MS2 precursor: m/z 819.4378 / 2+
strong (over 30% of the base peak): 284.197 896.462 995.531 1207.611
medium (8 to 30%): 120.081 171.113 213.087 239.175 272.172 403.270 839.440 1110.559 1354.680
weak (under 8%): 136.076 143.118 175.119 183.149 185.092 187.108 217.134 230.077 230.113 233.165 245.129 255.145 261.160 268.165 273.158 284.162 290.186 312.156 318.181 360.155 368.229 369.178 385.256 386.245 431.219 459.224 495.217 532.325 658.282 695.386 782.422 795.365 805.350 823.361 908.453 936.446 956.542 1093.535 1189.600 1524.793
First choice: IGLFPDVGGSYFLPR
P(correct): 0.99
Modified residues: none
Theoretical neutral mass: 1636.8613 Da
Error: -0.2 ppm
Cleavages seen: 14 of 14
Measured neutral mass: 1636.861 Da
Stretches of unproven order: none
Peak identities: 175.12 -> y1 | 272.17 -> y2 | 385.26 -> y3 | 532.33 -> y4 | 695.39 -> y5 | 782.42 -> y6 | 839.44 -> y7 | 896.46 -> y8 | 995.53 -> y9 | 1110.56 -> y10 | 1207.61 -> y11 | 1354.68 -> y12 | 1524.79 -> y14 | 171.11 -> b2 | 284.20 -> b3 | 255.15 -> y2-NH3 | 368.23 -> y3-NH3 | 1093.54 -> y10-NH3 | 1189.60 -> y11-H2O | 143.12 -> a2 | 185.09 -> int(PD-CO) | 213.09 -> int(PD) | 217.13 -> int(FP-CO) | 233.17 -> int(LF-CO) | 245.13 -> int(FP) | 261.16 -> int(LF) | 312.16 -> int(PDV) | 318.18 -> int(GLF) | 360.16 -> int(FPD) | 369.18 -> int(PDVG) | 459.22 -> int(FPDV) | 120.08 -> Imm-F | 136.08 -> Imm-Y

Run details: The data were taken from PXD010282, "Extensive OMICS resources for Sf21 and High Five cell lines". Organisms in this study: Spodoptera frugiperda and Trichoplusia ni. Sample conditions: strain: Sf21; material: cells; extract: tryptic peptides, high pH reversed-phase prefractionated; method: MaxQuant Andromeda peak list, HCD FTMS. The proteins were cleaved with trypsin. Where isotope peaks gave a fragment's charge, it was converted to its singly charged m/z.